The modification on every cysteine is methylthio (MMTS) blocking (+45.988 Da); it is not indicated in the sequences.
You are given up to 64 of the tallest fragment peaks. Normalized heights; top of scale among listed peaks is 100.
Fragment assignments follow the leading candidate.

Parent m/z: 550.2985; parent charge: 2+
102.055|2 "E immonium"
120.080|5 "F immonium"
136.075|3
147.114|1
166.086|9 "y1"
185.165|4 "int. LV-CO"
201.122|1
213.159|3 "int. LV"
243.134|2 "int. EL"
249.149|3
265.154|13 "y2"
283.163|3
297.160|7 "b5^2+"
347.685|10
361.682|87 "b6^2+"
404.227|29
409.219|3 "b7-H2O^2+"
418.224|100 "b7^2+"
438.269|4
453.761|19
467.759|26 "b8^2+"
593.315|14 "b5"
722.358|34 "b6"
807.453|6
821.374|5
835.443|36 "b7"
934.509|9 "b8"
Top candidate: TTRPHELVF
Probability correct: 95%
Chemical formula: C50H78N14O14
Theoretical neutral mass: 1098.5822 Da
Mass error: +0.2 ppm
Share of listed intensity explained: 81%
Bonds covered: 4 of 8
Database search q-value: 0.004
Order not shown by the fragments: T1-H5

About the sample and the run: Taxon: Paramecium triaurelia. The sample: strain: 51; material: whole cells; time: about 1.5 h before onset of autogamy; extract: anti-FLAG immunoprecipitation. The enzyme used for digestion was trypsin. Spectra were acquired on LTQ Orbitrap Elite.